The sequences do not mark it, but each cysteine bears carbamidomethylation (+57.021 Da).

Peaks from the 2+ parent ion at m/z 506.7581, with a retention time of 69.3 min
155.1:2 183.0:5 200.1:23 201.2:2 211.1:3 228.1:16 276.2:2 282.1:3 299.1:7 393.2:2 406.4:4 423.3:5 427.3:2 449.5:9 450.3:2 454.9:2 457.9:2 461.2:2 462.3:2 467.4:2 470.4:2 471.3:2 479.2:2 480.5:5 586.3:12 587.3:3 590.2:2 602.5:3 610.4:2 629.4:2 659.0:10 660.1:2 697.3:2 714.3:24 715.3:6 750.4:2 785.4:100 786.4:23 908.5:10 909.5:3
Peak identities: y2 = 276.2, y3 = 423.3, y4 = 586.3, y5 = 714.3, y6 = 785.4, y7^2 = 449.5, b2 = 228.1, b3 = 299.1, b4 = 427.3, b5 = 590.2, y5-NH3 = 697.3, b2-NH3 = 211.1, b3-NH3 = 282.1, a2 = 200.1, y4+i = 587.3, y5+i = 715.3, y6+i = 786.4
Suggested sequence: NLAQYFEK
Probability: 0.99
Chemical formula: C47H69N11O14 | Calculated mass: 1011.5025 Da | Precursor error: -0.9 ppm | From protein: Histidine--tRNA ligase (hisS, Q601R3) | Residues: 181-188 | Species: Mesomycoplasma hyopneumoniae | Precursor neutral mass: 1011.502 Da

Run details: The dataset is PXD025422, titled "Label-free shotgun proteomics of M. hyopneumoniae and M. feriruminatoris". Species listed for the study: Mesomycoplasma hyopneumoniae 232 and Mycoplasma feriruminatoris. enzyme=trypsin. The measurements used LTQ Orbitrap Velos as the mass spectrometer and CID for fragmentation. Fragment tolerance: 0.5 m/z.